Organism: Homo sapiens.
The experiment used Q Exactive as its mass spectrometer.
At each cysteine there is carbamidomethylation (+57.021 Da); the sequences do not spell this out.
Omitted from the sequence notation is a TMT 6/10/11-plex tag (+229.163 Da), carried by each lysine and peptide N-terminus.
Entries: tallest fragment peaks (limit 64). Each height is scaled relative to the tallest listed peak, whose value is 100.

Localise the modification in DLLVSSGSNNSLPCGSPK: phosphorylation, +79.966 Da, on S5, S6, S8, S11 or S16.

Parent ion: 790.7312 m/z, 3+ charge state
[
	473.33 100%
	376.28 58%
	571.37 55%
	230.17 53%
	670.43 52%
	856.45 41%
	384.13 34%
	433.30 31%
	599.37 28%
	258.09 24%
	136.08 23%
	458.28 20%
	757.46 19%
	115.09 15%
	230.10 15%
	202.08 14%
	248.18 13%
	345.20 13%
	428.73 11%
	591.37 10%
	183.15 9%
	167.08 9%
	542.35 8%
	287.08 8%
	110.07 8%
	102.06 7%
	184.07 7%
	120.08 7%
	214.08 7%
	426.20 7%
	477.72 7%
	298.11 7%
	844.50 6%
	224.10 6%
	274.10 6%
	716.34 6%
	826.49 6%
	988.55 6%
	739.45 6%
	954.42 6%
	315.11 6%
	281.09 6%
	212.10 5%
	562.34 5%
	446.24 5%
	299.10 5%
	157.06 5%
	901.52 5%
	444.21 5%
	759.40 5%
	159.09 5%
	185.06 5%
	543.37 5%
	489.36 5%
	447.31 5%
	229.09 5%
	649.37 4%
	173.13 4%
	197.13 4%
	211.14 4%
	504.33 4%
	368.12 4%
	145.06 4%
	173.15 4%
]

So it is S16: DLLVSSGSNNSLPCGS(+79.97)PK. Checked against y6(2+) at 477.72 and y6 at 954.42: S16 fits, no fit for S11. On the basis of y6(2+) at 477.72, y6 at 954.42 and b8 at 988.55, the site that fits is S16, not S8. Looking at y6(2+) at 477.72, b6 at 844.50 and b8 at 988.55, the match is with S16, not with S6.

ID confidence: 0.99
Assignments: [(145.06, "int. SG"), (183.15, "int. LP-CO"), (184.07, "int. SN-H2O"), (202.08, "int. SN"), (211.14, "int. LP"), (229.09, "int. NN"), (230.10, "int. PC-CO"), (230.17, "cleaved tag"), (258.09, "int. PC"), (315.11, "int. PCG"), (345.20, "b1"), (376.28, "y1"), (428.73, "y6-H3PO4(2+)"), (458.28, "b2"), (473.33, "y2"), (477.72, "y6(2+)"), (542.35, "y3-H3PO4"), (543.37, "a3"), (571.37, "b3"), (599.37, "y4-H3PO4"), (670.43, "b4"), (739.45, "b5-H2O"), (757.46, "b5"), (759.40, "y5-H3PO4"), (826.49, "b6-H2O"), (844.50, "b6"), (856.45, "y6-H3PO4"), (901.52, "b7"), (954.42, "y6"), (988.55, "b8")]